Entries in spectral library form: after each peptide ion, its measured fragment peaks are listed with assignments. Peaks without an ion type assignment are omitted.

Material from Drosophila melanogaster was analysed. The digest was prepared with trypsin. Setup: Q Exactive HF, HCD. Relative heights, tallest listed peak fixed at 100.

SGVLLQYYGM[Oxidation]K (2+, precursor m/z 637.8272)
101.071 [10.6] = immonium Q
129.103 [36.3] = y_1-H2O
130.086 [15.0] = y_1-NH3
136.076 [54.8] = immonium Y
145.061 [10.7] = b_2
147.113 [20.5] = y_1
216.135 [9.6] = a_3
244.129 [100.0] = b_3
287.172 [16.7] = y_3-CH4SO
294.147 [12.8] = y_2
329.219 [12.6] = a_4
351.169 [24.0] = y_3
357.214 [27.5] = b_4
450.237 [23.0] = y_4-CH4SO
514.233 [22.8] = y_4
613.297 [22.5] = y_5-CH4SO
677.294 [28.8] = y_5
741.357 [24.7] = y_6-CH4SO
788.333 [21.1] = y_6-NH3
805.355 [27.8] = y_6
854.441 [46.5] = y_7-CH4SO
918.439 [35.9] = y_7
1031.521 [19.0] = y_8
Conf.: 99%